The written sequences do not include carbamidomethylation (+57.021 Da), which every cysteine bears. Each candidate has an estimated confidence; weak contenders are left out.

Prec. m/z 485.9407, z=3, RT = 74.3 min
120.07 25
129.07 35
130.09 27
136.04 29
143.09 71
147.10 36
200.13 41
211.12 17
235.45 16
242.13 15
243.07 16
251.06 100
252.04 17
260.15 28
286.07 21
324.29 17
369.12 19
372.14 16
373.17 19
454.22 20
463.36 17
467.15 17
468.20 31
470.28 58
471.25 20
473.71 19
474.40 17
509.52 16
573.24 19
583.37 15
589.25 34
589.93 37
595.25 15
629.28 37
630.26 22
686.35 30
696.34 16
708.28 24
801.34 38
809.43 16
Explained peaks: {"y1": 147.10, "y2": 260.15, "y3": 373.17, "y4": 470.28, "y5": 583.37, "y6": 696.34, "y7": 809.43, "y8²⁺": 473.71, "y9²⁺": 509.52, "y10²⁺": 589.25, "b5²⁺": 324.29, "y1-H2O": 129.07, "y2-H2O": 242.13, "y2-NH3": 243.07, "a2": 251.06, "Y immonium": 136.04, "y4 M+1": 471.25}
Plausible peptides:
#1 DYCAHLLIPLIK 99%
Mods: only the fixed ones; Theoretical neutral mass: 1454.7956 Da; Protein: NADH dehydrogenase [ubiquinone] 1 beta subcomplex subunit 7 (A0A913X1N0); Protein positions: 25-36; Measured neutral mass: 1454.800 Da; Order not fixed by the main ion series: D1-Y2

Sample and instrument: Origin (species): Exaiptasia diaphana. Cleavage enzyme: trypsin. Precursors were fragmented using HCD; instrument: Orbitrap Fusion Lumos. Expect fragment mass errors of up to 0.5 m/z.